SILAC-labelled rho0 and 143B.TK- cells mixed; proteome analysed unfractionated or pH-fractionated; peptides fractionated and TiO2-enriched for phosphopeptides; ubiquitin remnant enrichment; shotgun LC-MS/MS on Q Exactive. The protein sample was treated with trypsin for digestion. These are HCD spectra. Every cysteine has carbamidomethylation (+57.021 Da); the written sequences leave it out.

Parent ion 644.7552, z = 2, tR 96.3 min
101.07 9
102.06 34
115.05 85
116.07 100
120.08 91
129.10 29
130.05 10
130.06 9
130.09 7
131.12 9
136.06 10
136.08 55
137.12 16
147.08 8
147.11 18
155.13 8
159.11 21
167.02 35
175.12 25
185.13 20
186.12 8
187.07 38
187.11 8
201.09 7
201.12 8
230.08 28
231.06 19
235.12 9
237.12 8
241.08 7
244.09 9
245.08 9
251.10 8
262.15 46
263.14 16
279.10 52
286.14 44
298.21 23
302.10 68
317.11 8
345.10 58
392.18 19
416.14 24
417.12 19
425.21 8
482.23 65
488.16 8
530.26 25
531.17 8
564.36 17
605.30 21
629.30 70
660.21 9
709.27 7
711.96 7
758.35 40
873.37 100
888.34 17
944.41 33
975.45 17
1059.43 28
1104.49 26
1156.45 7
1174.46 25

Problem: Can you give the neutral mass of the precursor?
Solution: 1287.496 Da; that is (m/z − 1.00728) times 2.

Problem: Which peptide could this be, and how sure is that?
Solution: [Carbamyl]-ADDADEFGYSR
Estimated confidence: 99%
Could also be: none

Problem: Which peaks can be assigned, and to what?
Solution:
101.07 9 ?
102.06 34 imm(E)
115.05 85 b1
116.07 100 ?
120.08 91 imm(F)
129.10 29 ?
130.05 10 ?
130.06 9 ?
130.09 7 ?
131.12 9 ?
136.06 10 ?
136.08 55 imm(Y)
137.12 16 ?
147.08 8 ?
147.11 18 ?
155.13 8 ?
159.11 21 ?
167.02 35 ?
175.12 25 y1
185.13 20 ?
186.12 8 ?
187.07 38 int DA
187.11 8 ?
201.09 7 ?
201.12 8 ?
230.08 28 b2
231.06 19 int DD
235.12 9 ?
237.12 8 ?
241.08 7 ?
244.09 9 ?
245.08 9 int DE
251.10 8 int YS
262.15 46 y2
263.14 16 ?
279.10 52 ?
286.14 44 ?
298.21 23 ?
302.10 68 int DDA
317.11 8 a3
345.10 58 b3
392.18 19 ?
416.14 24 b4
417.12 19 int DDAD
425.21 8 y3
482.23 65 y4
488.16 8 ?
530.26 25 ?
531.17 8 b5
564.36 17 ?
605.30 21 ?
629.30 70 y5
660.21 9 b6
709.27 7 ?
711.96 7 ?
758.35 40 y6
873.37 100 y7
888.34 17 ?
944.41 33 y8
975.45 17 ?
1059.43 28 y9
1104.49 26 ?
1156.45 7 y10-H2O
1174.46 25 y10

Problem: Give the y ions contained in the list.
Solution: y1, y2, y3, y4, y5, y6, y7, y8, y9 and y10.